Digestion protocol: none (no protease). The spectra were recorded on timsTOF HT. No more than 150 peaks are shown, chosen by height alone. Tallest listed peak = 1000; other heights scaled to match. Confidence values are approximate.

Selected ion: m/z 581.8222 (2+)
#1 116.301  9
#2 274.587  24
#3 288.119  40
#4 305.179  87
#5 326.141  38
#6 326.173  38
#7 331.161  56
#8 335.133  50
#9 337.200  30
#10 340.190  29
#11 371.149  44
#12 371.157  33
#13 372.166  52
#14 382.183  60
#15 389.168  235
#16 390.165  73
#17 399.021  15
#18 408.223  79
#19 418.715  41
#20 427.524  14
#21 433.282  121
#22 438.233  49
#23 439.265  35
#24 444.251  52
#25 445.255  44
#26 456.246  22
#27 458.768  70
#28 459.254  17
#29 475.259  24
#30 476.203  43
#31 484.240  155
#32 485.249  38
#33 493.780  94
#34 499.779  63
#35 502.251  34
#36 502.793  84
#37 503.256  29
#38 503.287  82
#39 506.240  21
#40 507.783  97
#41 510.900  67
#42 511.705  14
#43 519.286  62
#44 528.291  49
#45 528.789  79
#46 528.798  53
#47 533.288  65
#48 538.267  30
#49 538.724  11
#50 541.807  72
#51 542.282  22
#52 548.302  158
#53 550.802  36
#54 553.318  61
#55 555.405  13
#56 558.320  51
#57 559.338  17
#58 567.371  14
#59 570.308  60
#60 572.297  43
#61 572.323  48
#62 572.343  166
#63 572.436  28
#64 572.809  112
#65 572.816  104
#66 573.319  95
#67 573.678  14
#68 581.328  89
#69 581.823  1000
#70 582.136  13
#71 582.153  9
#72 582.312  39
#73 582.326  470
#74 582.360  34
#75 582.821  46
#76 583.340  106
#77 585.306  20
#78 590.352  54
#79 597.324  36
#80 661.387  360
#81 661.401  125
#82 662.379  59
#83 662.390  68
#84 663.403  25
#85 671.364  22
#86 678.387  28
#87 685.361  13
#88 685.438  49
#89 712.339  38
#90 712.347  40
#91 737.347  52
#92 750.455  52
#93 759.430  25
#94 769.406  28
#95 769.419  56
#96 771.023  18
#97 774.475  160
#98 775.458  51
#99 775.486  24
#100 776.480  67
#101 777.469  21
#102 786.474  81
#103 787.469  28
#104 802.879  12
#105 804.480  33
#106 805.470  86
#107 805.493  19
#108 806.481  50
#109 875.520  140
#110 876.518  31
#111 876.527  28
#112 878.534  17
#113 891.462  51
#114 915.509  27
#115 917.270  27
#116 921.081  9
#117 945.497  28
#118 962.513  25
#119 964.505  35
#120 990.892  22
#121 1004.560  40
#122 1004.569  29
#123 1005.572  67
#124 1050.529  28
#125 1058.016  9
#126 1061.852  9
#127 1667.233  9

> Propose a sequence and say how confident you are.
GTETIIDKSKA (secure, 99%)

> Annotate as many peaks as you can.
y3 +SKA = 305.179, y4 +K = 433.282, y5 +D = 548.302, y6 +I = 661.387, y7 +I = 774.475, y8 +T = 875.520, y9 +E = 1004.560, y9²⁺ = 502.793, y10²⁺ +T = 553.318, b3 +GTE = 288.119, b4 +T = 389.168, b5 +I = 502.251, b9 = 945.497, y9-H2O²⁺ = 493.780, b4-H2O = 371.157, b5-H2O = 484.240, b6-H2O = 597.324, b7-H2O = 712.347, b10-H2O²⁺ = 528.291, b10-NH3²⁺ = 528.789, precursor-H2O²⁺ = 572.816, precursor²⁺ = 581.823, DKS internal = 331.161, DKSK internal = 459.254, precursor-H2O²⁺ isotope = 573.319, y6 isotope = 662.390, y8 isotope = 876.518, y8 isotope = 876.527

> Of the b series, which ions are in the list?
b3, b4, b5 and b9.

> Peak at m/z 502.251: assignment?
It is b5 at m/z 502.251: the first 5 residues (GTETI), charge 1+.